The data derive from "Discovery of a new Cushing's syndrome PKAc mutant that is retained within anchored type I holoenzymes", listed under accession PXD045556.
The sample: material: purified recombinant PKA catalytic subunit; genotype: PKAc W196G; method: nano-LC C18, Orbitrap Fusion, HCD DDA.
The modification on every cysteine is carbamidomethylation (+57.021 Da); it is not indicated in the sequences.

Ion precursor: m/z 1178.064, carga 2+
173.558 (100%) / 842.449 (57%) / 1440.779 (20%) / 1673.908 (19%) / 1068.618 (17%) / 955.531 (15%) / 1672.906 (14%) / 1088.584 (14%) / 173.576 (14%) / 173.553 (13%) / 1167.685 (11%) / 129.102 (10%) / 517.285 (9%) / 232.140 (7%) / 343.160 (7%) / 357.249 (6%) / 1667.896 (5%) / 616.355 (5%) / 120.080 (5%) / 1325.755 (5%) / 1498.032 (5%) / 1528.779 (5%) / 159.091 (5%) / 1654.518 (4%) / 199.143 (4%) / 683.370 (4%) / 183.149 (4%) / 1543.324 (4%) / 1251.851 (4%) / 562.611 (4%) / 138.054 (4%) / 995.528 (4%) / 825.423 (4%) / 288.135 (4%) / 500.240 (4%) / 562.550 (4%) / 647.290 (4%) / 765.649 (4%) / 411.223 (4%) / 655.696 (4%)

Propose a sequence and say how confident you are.
1. VNS(+79.97)FCNIDSAVLLPEVWVGR [99%]

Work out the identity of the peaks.
- y7, 842.449
- y13, 1440.779
- y9, 1068.618
- y8, 955.531
- y10, 1167.685
- y4, 517.285
- y2, 232.140
- int NID, 343.160
- y15, 1667.896
- y5, 616.355
- imm. F, 120.080
- y12, 1325.755
- imm. W, 159.091
- y7-NH3, 825.423

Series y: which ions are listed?
y2, y4, y5, y7, y8, y9, y10, y12, y13 and y15.